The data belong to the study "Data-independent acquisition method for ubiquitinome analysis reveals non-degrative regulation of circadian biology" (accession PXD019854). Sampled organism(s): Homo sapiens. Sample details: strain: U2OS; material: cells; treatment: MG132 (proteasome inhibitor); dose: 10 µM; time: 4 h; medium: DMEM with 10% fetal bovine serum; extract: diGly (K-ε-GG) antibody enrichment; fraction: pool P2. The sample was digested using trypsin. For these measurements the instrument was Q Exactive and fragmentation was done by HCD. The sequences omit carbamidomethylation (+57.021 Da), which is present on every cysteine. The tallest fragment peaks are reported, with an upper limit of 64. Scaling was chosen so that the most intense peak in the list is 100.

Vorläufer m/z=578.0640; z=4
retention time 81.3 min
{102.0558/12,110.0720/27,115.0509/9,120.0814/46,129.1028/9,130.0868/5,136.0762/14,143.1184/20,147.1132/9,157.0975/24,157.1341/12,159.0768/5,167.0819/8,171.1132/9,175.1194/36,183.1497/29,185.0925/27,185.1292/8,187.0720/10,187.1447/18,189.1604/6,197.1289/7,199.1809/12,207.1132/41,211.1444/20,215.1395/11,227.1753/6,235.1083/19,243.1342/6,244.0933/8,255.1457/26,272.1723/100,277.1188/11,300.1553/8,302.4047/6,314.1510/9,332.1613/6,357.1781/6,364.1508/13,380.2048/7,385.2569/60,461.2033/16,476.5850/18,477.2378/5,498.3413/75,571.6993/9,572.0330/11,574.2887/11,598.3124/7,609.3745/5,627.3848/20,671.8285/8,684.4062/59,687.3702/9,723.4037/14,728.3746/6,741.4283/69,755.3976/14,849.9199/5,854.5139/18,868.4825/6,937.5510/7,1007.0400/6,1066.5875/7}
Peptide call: LPSFELLHK[GG]EM[Oxidation]LGGEIIPR (very strong, 99%)
Molecular formula: C104H169N27O30S; Mass error: +0.8 ppm; Matched intensity: 86%; Bond coverage: 12 of 18; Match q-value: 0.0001; Protein: DNA damage-binding protein 1 (DDB1, Q16531); Position in protein: 571-589; Stretches of unproven order: L1-P2, S3-E5, H8-M11
Ions assigned: E immonium 102.0558 | H immonium 110.0720 | internal-GG 115.0509 | F immonium 120.0814 | internal-LG-CO 143.1184 | internal-PS-CO 157.0975 | internal-GE-CO 159.0768 | internal-PS-H2O 167.0819 | internal-LG 171.1132 | y1 175.1194 | a2 183.1497 | internal-PS 185.0925 | internal-GE 187.0720 | internal-LL-CO 199.1809 | internal-SF-CO 207.1132 | b2 211.1444 | internal-EL-CO 215.1395 | internal-LL 227.1753 | internal-SF 235.1083 | internal-EL 243.1342 | internal-GGE 244.0933 | y2-NH3 255.1457 | y2 272.1723 | internal-FE 277.1188 | internal-GEI 300.1553 | internal-PSF-H2O 314.1510 | internal-PSF 332.1613 | internal-LGGE 357.1781 | internal-SFE 364.1508 | internal-HK[GG] 380.2048 | y3 385.2569 | internal-PSFE 461.2033 | internal-SFEL 477.2378 | y4 498.3413 | b5 574.2887 | y5-H2O 609.3745 | y5 627.3848 | y6 684.4062 | b6 687.3702 | y12-CH4SO++ 723.4037 | b11++ 728.3746 | y7 741.4283 | y12++ 755.3976 | y8 854.5139 | y14++ 868.4825 | y9-CH4SO 937.5510 | y10-CH4SO 1066.5875